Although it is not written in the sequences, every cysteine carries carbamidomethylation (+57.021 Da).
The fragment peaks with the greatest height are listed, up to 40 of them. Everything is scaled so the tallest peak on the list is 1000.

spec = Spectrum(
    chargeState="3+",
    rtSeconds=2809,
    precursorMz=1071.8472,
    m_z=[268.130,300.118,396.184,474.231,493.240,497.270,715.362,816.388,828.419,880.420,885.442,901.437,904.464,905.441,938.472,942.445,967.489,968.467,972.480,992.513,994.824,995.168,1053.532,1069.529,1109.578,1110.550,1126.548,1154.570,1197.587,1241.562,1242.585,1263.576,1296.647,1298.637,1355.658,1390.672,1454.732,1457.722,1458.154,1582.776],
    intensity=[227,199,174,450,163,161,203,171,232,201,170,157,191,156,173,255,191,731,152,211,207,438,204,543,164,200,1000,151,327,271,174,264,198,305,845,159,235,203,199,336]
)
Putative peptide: GPSGPP[+15.9949]GPDGNKGEP[+15.9949]GVVGAVGTAGPSGPSGLP[+15.9949]GER, probability 35%
Fragment assignments: 474.231 [y4]; 828.419 [y8]; 885.442 [y9]; 972.480 [y10]; 1069.529 [y11]; 1126.548 [y12]; 1197.587 [y13]; 1298.637 [y14]; 1355.658 [y15]; 1454.732 [y16]; 1582.776 [y18]; 396.184 [b5]; 1263.576 [b14]; 816.388 [b18^2]; 880.420 [b20^2]; 967.489 [y22-17^2]; 268.130 [internal GPP[+15.9949]]; 300.118 [internal GEP[+15.9949]]; 497.270 [internal P[+15.9949]GVVGA]

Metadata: The sample under study is from Homo sapiens. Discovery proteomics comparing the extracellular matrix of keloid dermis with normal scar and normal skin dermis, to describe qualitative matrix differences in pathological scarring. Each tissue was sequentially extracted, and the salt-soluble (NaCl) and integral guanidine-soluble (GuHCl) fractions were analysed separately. Recorded for this sample: material: dermis (de-epithelialized skin); extract: 4 M guanidine hydrochloride (integral ECM fraction). Proteins were digested with trypsin. Spectra from Q Exactive.